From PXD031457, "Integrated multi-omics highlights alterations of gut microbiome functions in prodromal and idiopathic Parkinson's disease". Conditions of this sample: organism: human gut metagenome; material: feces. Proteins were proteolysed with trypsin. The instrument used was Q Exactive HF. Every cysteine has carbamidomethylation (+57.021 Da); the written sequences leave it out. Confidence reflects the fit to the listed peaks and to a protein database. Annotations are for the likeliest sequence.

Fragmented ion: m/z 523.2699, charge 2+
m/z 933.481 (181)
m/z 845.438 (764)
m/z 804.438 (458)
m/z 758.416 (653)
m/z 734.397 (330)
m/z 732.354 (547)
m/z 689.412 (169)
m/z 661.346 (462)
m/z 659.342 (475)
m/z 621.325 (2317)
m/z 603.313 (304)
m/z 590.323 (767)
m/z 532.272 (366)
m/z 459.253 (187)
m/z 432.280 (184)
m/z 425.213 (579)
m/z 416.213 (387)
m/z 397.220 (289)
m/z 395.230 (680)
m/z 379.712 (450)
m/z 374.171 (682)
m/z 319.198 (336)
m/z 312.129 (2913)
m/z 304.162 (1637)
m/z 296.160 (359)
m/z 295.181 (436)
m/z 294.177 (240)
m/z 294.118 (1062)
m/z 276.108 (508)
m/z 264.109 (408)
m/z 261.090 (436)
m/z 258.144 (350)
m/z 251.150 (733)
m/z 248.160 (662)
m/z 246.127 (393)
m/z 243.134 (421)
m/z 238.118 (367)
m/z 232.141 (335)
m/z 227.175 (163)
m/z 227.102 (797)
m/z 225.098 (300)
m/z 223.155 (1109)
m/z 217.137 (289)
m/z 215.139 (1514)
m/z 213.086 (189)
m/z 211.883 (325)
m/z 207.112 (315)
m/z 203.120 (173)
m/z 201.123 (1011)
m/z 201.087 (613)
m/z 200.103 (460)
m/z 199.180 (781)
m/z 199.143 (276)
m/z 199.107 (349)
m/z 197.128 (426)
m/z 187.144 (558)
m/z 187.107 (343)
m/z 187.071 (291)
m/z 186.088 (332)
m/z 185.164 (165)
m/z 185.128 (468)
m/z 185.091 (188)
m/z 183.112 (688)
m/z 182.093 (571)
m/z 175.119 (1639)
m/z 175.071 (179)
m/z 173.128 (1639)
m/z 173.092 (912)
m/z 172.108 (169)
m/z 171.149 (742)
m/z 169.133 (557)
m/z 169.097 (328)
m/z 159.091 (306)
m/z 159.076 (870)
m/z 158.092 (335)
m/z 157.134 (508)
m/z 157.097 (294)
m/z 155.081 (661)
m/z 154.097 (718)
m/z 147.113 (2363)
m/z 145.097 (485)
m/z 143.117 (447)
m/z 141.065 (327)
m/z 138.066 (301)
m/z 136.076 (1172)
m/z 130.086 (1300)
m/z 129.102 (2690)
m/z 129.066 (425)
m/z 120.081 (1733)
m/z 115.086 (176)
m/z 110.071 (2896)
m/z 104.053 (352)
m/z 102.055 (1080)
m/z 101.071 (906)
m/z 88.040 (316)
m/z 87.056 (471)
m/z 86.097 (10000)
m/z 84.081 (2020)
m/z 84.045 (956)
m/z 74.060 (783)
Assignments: 147.113 is y1 +K, 248.160 is y2 +T, 395.230 is y3 +F, 621.325 is y5 +PE, 734.397 is y6 +I, 175.071 is b2 +SS, 312.129 is b3 +H, 425.213 is b4 +I, 129.102 is y1-H2O, 130.086 is y1-NH3, 603.313 is y5-H2O, 294.118 is b3-H2O, 397.220 is a4, 374.171 is internal-PEF, 74.060 is imm T, 84.045 is imm E-H2O, 84.081 is imm K-NH3, 86.097 is imm L/I, 102.055 is imm E, 110.071 is imm H, 120.081 is imm F
Candidate sequences:
  SSHIPEFTK (99%)
PTMs: none | Elemental formula: C47H72N12O15 | Bond coverage: 6 of 8 | Precursor neutral mass: 1044.525 Da